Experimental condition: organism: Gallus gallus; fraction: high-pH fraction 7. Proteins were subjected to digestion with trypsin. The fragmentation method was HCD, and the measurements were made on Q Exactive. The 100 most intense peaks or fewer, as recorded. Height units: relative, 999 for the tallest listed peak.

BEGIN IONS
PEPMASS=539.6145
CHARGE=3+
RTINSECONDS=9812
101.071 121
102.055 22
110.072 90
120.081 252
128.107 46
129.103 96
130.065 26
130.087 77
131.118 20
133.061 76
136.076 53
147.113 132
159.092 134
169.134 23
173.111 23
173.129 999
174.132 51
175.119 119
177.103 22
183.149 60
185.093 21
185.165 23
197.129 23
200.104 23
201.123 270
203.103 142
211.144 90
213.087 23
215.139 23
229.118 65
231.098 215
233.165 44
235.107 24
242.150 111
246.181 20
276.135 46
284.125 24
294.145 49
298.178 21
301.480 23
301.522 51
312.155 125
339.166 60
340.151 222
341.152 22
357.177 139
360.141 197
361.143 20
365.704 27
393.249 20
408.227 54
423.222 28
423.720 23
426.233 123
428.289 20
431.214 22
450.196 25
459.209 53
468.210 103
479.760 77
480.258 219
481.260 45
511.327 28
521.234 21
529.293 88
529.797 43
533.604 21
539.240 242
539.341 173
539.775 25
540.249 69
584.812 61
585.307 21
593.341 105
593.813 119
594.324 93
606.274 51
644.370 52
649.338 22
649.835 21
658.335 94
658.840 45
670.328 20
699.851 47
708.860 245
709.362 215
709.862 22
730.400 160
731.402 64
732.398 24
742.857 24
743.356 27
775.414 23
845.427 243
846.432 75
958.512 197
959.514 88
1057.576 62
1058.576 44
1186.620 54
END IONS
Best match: SITEEVLDHIGTFR
Match probability: 0.99
Other candidates: none
Modifications: none
Share of listed intensity explained: 60%
Bonds covered: 10 of 13
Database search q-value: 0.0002
Precursor neutral mass: 1615.822 Da
Peak annotations: 175.119 y1 | 480.258 y4 | 593.341 y5 | 730.400 y6 | 365.704 y6^2 | 845.427 y7 | 958.512 y8 | 479.760 y8^2 | 1057.576 y9 | 529.293 y9^2 | 1186.620 y10 | 593.813 y10^2 | 658.335 y11^2 | 708.860 y12^2 | 201.123 b2 | 431.214 b4 | 584.812 y10-18^2 | 699.851 y12-18^2 | 173.129 a2 | 197.129 internal IT-18 | 203.103 internal TE-28 | 213.087 internal TE-18 | 215.139 internal IT | 229.118 internal EV | 231.098 internal TE | 360.141 internal TEE | 459.209 internal TEEV | 102.055 immonium E | 110.072 immonium H | 120.081 immonium F | 174.132 a2 M+1 | 361.143 internal TEE M+1 | 481.260 y4 M+1 | 529.797 y9^2 M+1 | 658.840 y11^2 M+1 | 709.362 y12^2 M+1 | 709.862 y12^2 M+2 | 731.402 y6 M+1 | 846.432 y7 M+1 | 959.514 y8 M+1 | 1058.576 y9 M+1